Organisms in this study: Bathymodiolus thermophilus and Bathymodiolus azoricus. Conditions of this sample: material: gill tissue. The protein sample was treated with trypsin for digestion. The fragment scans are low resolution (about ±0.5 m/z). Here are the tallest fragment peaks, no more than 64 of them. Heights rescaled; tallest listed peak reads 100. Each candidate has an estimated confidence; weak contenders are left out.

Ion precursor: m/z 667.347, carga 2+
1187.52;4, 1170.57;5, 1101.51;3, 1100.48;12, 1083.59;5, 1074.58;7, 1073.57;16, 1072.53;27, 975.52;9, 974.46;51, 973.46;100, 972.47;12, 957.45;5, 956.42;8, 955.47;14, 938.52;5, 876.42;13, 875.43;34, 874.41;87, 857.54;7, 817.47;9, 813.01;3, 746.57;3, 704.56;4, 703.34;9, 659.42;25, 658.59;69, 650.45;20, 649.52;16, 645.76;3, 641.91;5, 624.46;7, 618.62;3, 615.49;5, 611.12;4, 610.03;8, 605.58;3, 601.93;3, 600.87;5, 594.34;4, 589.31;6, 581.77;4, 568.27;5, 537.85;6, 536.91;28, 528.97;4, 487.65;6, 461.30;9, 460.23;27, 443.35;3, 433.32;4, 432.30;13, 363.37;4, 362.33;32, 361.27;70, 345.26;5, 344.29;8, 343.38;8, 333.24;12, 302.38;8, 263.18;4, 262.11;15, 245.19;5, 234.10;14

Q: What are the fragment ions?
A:
589.31  y5
703.34  y6 +N
817.47  y7 +N
874.41  y8 +G
973.46  y9 +V
1072.53  y10 +V
536.91  y10^2
262.11  b2 +NF
361.27  b3 +V
460.23  b4 +V
972.47  b9
1100.48  b10 +Q
1187.52  b11 +S
245.19  b2-17
443.35  b4-17
1083.59  b10-17
1170.57  b11-17
333.24  a3
432.30  a4
234.10  y2 or a2
955.47  b9-17 or y9-18
658.59  precursor-18^2
461.30  b4+i
875.43  y8+i
974.46  y9+i
1073.57  y10+i
1101.51  b10+i

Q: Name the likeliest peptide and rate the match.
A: NFVVGNNNIQSK
Conf.: 99%